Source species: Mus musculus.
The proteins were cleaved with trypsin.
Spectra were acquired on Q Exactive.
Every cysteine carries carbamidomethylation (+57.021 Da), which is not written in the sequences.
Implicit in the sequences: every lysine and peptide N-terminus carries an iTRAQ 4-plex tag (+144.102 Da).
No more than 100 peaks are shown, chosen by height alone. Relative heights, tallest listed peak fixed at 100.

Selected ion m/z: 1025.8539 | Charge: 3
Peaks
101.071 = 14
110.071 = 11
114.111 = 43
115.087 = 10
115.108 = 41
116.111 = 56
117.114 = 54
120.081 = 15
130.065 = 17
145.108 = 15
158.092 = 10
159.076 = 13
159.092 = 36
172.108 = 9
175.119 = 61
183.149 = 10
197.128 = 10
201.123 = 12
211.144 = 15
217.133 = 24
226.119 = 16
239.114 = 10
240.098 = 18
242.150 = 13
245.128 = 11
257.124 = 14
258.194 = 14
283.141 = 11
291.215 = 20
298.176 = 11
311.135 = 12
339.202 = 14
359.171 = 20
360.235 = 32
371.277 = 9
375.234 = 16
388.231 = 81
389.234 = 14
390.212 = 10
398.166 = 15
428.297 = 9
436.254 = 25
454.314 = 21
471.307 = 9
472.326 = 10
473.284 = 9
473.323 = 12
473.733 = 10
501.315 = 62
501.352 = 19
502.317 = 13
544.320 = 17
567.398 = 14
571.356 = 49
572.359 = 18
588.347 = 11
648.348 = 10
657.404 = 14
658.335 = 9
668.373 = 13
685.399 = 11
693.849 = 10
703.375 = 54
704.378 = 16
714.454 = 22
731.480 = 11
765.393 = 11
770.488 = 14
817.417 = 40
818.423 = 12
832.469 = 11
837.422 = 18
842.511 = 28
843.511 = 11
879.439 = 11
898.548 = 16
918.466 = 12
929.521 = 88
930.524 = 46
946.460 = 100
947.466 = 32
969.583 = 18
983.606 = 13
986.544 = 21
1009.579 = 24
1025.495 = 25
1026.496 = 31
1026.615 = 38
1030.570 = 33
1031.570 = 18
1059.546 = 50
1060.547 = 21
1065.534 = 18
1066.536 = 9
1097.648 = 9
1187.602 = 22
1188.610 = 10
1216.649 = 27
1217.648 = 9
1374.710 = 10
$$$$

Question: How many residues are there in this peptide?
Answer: The peptide is 26 residues long.

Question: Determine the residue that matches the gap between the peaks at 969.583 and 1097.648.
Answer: The gap is 128.065, which matches glutamine (Q), residue mass 128.059.

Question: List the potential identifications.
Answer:
1. LLTLEQPQGDSMMTCEQAQLLANLAR, very strong

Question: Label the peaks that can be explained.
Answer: 101.071 = Imm-Q, 114.111 = tag reporter, 115.108 = tag reporter, 116.111 = tag reporter, 117.114 = tag reporter, 145.108 = intact tag, 158.092 = y1-NH3+, 175.119 = y1+, 258.194 = b1+, 371.277 = b2+, 454.314 = b3-H2O+, 472.326 = b3+, 473.284 = y4+, 544.320 = y5+, 567.398 = b4-H2O+, 657.404 = y6+, 714.454 = b5+, 770.488 = y7+, 842.511 = b6+, 843.511 = b6+ isotope, 898.548 = y8+, 969.583 = y9+, 1097.648 = y10+
Likely co-fragmented peptide: SGVISDNELQQALSNGTWTPFNPVTVR [z=3] - 375.234 = y3+, 388.231 = b3+, 501.315 = b4+, 571.356 = y5+, 588.347 = b5+, 685.399 = y6+, 703.375 = b6+, 817.417 = b7+, 832.469 = y7+, 929.521 = y8+, 946.460 = b8+, 1030.570 = y9+, 1059.546 = b9+, 1187.602 = b10+, 1216.649 = y10+, 1374.710 = y12+